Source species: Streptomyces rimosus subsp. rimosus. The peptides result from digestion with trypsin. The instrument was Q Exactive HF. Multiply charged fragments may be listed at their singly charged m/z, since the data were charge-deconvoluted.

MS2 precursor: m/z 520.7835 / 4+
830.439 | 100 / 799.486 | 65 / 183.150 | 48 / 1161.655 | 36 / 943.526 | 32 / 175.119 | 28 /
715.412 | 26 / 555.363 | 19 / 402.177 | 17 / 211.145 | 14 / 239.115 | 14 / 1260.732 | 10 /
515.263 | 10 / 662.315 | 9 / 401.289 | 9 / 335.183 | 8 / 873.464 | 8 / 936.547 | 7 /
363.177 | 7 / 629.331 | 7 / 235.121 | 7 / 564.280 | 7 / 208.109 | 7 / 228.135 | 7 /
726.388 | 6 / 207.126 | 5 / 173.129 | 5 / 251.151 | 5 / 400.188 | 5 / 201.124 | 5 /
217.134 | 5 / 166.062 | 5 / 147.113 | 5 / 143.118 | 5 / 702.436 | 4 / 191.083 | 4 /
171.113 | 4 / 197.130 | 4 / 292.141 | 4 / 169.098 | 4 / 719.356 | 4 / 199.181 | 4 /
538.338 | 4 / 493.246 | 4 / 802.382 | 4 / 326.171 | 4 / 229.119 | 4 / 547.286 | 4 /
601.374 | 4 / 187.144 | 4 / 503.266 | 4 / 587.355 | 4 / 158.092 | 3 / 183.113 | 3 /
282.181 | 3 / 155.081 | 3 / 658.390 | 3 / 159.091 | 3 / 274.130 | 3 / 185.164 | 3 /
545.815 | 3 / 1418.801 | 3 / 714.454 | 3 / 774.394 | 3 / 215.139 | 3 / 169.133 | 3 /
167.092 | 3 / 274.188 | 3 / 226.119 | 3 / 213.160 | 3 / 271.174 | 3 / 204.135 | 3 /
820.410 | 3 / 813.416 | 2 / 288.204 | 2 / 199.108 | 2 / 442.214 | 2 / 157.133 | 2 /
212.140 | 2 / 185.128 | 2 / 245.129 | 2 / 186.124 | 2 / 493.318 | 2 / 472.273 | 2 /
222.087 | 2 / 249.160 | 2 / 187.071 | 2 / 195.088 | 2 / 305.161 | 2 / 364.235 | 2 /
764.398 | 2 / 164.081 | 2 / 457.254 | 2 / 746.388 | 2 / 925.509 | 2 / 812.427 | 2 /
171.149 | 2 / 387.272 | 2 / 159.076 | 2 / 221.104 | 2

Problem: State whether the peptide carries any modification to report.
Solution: Modifications to report: none.

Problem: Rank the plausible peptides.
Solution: THYLFGTVAGPHPFPALVR
Est. probability: 0.99

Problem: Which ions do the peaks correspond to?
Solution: 799.49: y_7+, 1161.66: y_11+, 175.12: y_1+, 555.36: y_5+, 402.18: b_3+, 239.12: b_2+, 1260.73: y_12+, 515.26: b_4+, 936.55: y_8+, 363.18: internal AGPH, 228.14: internal VAG, 702.44: y_6+, 292.14: internal GPH, 719.36: b_6+, 538.34: y_5-NH3+, 802.38: b_7-H2O+, 158.09: y_1-NH3+, 282.18: internal PAL, 545.82: y_10++, 1418.80: y_14+, 274.19: y_2+, 226.12: internal AGP, 820.41: b_7+, 387.27: y_3+, 221.10: b_2-H2O+

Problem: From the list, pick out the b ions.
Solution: b2, b3, b4, b6 and b7.